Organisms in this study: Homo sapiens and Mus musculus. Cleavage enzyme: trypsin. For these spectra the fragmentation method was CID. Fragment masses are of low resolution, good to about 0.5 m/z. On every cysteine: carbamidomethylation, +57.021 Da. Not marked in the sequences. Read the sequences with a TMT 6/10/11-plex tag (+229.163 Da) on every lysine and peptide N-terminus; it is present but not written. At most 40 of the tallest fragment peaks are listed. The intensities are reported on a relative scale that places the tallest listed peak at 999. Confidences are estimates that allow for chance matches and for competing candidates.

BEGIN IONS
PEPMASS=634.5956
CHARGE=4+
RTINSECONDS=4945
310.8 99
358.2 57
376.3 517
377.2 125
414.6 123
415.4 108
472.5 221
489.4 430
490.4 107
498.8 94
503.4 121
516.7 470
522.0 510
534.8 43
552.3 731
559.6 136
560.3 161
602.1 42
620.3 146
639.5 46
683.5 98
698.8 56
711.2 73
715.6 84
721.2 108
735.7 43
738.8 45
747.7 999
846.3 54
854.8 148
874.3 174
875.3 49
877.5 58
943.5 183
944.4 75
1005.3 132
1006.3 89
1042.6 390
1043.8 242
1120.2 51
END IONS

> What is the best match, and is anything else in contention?
1) IMQLLDVPPGEESGGYMIK (firm)

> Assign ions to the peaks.
376.3 -> y1 +K, 489.4 -> y2 +I, 620.3 -> y3 +M, 310.8 -> y3^2+, 698.8 -> y11^2+, 747.7 -> y12^2+ +P, 854.8 -> y14^2+ +DV, 943.5 -> b6, 1042.6 -> b7 +V, 522.0 -> b7^2+, 377.2 -> y1 isotope, 490.4 -> y2 isotope, 944.4 -> b6 isotope, 1043.8 -> b7 isotope